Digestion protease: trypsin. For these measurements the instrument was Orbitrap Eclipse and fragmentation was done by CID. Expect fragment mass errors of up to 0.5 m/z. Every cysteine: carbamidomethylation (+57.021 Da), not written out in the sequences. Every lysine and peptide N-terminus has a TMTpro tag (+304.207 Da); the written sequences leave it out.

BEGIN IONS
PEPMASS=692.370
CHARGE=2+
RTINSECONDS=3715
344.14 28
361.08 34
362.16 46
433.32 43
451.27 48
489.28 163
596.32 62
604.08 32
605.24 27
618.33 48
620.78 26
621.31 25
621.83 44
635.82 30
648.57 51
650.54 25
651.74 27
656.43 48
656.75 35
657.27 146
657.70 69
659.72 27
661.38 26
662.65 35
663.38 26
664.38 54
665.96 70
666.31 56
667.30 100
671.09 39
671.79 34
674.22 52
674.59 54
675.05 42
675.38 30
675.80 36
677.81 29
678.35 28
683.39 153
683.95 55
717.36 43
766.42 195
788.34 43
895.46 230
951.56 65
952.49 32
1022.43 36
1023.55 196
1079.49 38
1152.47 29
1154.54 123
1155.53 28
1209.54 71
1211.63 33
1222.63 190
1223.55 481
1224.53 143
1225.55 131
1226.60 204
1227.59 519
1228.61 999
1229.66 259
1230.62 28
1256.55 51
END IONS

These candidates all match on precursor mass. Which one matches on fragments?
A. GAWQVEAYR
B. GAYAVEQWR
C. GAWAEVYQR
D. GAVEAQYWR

B fits best. b and y ions matched in the spectrum: 5 for A, 15 for B, 5 for C and 8 for D.

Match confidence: 0.99
Assignments: {"y2-17": 344.14, "y2": 361.08, "b1": 362.16, "b2": 433.32, "y3": 489.28, "b3": 596.32, "y4": 618.33, "b4": 667.30, "p-18(2+)": 683.39, "y5": 717.36, "b5": 766.42, "y6": 788.34, "b6": 895.46, "y7": 951.56, "y7 13C": 952.49, "y8": 1022.43, "b7": 1023.55, "b8": 1209.54}